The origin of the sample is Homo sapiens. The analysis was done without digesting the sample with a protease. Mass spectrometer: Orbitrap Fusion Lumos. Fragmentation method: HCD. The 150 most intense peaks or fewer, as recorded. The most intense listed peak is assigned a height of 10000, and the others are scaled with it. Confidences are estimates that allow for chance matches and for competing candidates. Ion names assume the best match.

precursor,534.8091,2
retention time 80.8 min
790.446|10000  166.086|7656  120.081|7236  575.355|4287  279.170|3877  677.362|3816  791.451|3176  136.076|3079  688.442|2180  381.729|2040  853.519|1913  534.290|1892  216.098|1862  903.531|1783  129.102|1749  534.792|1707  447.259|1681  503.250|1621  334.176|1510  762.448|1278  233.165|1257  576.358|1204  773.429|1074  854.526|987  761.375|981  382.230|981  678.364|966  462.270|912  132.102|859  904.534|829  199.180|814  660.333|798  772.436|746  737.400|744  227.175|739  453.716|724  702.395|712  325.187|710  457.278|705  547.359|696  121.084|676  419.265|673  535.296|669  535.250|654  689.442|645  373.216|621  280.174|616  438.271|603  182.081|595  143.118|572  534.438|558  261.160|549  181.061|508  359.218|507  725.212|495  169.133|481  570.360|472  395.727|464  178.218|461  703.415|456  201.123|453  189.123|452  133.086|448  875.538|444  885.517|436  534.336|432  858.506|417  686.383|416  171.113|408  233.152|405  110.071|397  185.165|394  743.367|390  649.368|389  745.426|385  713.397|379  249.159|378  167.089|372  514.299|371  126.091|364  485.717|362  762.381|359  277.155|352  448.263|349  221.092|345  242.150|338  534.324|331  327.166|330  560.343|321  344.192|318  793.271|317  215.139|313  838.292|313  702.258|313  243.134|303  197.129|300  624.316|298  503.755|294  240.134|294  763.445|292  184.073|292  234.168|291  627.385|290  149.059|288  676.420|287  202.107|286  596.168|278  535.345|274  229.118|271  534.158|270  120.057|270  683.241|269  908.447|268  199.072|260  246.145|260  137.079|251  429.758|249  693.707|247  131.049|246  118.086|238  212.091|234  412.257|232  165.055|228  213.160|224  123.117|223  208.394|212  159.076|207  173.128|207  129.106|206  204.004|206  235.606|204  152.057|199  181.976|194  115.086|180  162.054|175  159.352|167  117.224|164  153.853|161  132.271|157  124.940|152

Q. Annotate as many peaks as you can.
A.
166.086,y(1) +F
279.170,y(2) +L
853.519,y(7)
216.098,b(2) +SQ
344.192,b(3) +K
457.278,b(4) +L
514.299,b(5) +G
677.362,b(6) +Y
790.446,b(7) +L
395.727,b(7)^2
903.531,b(8) +L
261.160,y(2)-18
199.072,b(2)-17
327.166,b(3)-17
660.333,b(6)-17
772.436,b(7)-18
885.517,b(8)-18
649.368,a(6)
762.448,a(7)
875.538,a(8)
143.118,int LG-28
171.113,int LG
199.180,int LL-28
221.092,int GY
227.175,int LL
249.159,int YL-28
277.155,int YL
334.176,int LGY
447.259,int LGYL
462.270,int KLGY
120.081,imm. F
136.076,imm. Y
121.084,imm. F+i
137.079,imm. Y+i
167.089,y(1)+i
280.174,y(2)+i
448.263,int LGYL+i
678.364,b(6)+i
763.445,a(7)+i
791.451,b(7)+i
854.526,y(7)+i
904.534,b(8)+i

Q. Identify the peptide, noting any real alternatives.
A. SQKLGYLLF
Match confidence: 99%

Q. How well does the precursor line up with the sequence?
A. Calculated m/z 534.8080 implies an error of +2.0 ppm.

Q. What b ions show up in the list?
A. b2, b3, b4, b5, b6, b7 and b8.

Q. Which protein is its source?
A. Beta-adrenergic receptor kinase 1 (GRK2, P25098), residues 60 to 68.

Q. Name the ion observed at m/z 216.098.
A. The ion observed at m/z 216.098 is b(2). It represents the first 2 residues (SQ), charge 1+.